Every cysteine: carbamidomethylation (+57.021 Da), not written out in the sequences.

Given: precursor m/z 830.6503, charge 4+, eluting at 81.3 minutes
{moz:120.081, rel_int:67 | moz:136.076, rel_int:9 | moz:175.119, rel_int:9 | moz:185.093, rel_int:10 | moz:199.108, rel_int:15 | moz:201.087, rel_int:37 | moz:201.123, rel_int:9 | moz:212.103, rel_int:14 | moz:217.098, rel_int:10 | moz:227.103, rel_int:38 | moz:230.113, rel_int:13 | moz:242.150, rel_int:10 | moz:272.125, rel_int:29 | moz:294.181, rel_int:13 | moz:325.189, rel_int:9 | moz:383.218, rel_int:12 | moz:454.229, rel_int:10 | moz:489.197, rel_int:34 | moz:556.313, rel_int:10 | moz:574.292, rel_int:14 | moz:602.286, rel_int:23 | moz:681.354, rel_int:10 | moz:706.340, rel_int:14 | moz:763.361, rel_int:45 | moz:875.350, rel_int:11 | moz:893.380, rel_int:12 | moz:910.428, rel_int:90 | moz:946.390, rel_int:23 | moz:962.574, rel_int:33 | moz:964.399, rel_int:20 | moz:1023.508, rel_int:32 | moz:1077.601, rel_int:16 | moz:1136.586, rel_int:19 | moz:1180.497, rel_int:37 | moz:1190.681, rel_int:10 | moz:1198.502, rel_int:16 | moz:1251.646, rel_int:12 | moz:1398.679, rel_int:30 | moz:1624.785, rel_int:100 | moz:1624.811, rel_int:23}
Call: SPEYGSQGSAFSIAEAIPEFDLIFGGHEHAR
P(correct): 0.90
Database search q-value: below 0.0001
Measured neutral mass: 3318.572 Da
Order not fixed by the main ion series: S1-P2, E3-S9, F11-S12, I13-I17, P18-E19, G26-E28, H29-A30
Fragment ions:
{moz:120.081, rel_int:67, id:Imm-F | moz:136.076, rel_int:9, id:Imm-Y | moz:175.119, rel_int:9, id:y1 | moz:185.093, rel_int:10, id:b2 | moz:199.108, rel_int:15, id:internal PE-CO | moz:201.087, rel_int:37, id:internal AE | moz:201.123, rel_int:9, id:internal SI | moz:212.103, rel_int:14, id:unassigned | moz:217.098, rel_int:10, id:unassigned | moz:227.103, rel_int:38, id:internal PE | moz:230.113, rel_int:13, id:unassigned | moz:242.150, rel_int:10, id:unassigned | moz:272.125, rel_int:29, id:internal AEA | moz:294.181, rel_int:13, id:unassigned | moz:325.189, rel_int:9, id:unassigned | moz:383.218, rel_int:12, id:y3 | moz:454.229, rel_int:10, id:unassigned | moz:489.197, rel_int:34, id:internal PEFD | moz:556.313, rel_int:10, id:unassigned | moz:574.292, rel_int:14, id:unassigned | moz:602.286, rel_int:23, id:internal PEFDL | moz:681.354, rel_int:10, id:unassigned | moz:706.340, rel_int:14, id:y6 | moz:763.361, rel_int:45, id:y7 | moz:875.350, rel_int:11, id:b9-H2O | moz:893.380, rel_int:12, id:b9 | moz:910.428, rel_int:90, id:y8 | moz:946.390, rel_int:23, id:b10-H2O | moz:962.574, rel_int:33, id:unassigned | moz:964.399, rel_int:20, id:b10 | moz:1023.508, rel_int:32, id:y9 | moz:1077.601, rel_int:16, id:unassigned | moz:1136.586, rel_int:19, id:y10 | moz:1180.497, rel_int:37, id:b12-H2O | moz:1190.681, rel_int:10, id:unassigned | moz:1198.502, rel_int:16, id:b12 | moz:1251.646, rel_int:12, id:y11 | moz:1398.679, rel_int:30, id:y12 | moz:1624.785, rel_int:100, id:y14 | moz:1624.811, rel_int:23, id:unassigned}

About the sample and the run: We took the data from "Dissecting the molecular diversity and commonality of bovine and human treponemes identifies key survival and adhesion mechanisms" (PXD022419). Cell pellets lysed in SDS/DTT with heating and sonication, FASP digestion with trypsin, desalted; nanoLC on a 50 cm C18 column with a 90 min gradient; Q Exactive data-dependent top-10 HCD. Recorded for this sample: material: cell pellet. The digest was prepared with trypsin. The data come from Q Exactive.